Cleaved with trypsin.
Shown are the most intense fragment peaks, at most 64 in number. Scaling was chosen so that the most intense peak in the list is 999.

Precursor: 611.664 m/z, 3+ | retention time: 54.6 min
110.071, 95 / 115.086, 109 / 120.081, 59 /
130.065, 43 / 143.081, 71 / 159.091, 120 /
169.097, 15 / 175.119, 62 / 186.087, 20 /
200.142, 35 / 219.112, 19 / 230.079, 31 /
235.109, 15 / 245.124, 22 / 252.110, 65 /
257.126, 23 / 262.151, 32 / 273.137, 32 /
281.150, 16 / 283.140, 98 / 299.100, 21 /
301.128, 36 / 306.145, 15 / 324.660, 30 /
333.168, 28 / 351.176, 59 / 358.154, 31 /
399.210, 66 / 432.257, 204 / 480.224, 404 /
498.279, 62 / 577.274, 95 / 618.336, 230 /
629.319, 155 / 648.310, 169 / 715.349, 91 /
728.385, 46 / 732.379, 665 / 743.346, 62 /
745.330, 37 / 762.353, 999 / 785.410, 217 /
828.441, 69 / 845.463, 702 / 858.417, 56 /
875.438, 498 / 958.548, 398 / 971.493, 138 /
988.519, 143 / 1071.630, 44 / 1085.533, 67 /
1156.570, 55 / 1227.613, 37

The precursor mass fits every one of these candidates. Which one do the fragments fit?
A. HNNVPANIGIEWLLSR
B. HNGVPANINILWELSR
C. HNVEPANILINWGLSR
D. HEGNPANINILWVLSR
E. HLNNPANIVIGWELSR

C - HNVEPANILINWGLSR. How many b and y ions does each candidate match? 3 for A, 3 for B, 17 for C, 2 for D and 2 for E.

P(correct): 99%
Interpreted peaks: {"imm(H)": 110.071, "imm(W)": 159.091, "internal-PA": 169.097, "y1": 175.119, "internal-AN": 186.087, "y2-NH3": 245.124, "b2": 252.110, "y2": 262.151, "internal-NW-CO": 273.137, "internal-PAN": 283.140, "internal-NW": 301.128, "b6(2+)": 324.660, "b3-H2O": 333.168, "b3": 351.176, "internal-NWG": 358.154, "y4": 432.257, "b4": 480.224, "b5": 577.274, "y5": 618.336, "b6": 648.310, "y6-NH3": 715.349, "y6": 732.379, "b7-NH3": 745.330, "b7": 762.353, "y7-NH3": 828.441, "y7": 845.463, "b8-NH3": 858.417, "b8": 875.438, "y8": 958.548, "b9-NH3": 971.493, "b9": 988.519, "y9": 1071.630}
Further peaks fit a co-eluting peptide: AANDSFAANWGVMVSHR (3+), giving b2 143.081, b3 257.126, y3 399.210, y4 498.279, y5 629.319, y6 728.385, y7 785.410, y9 1085.533, y10 1156.570, y11 1227.613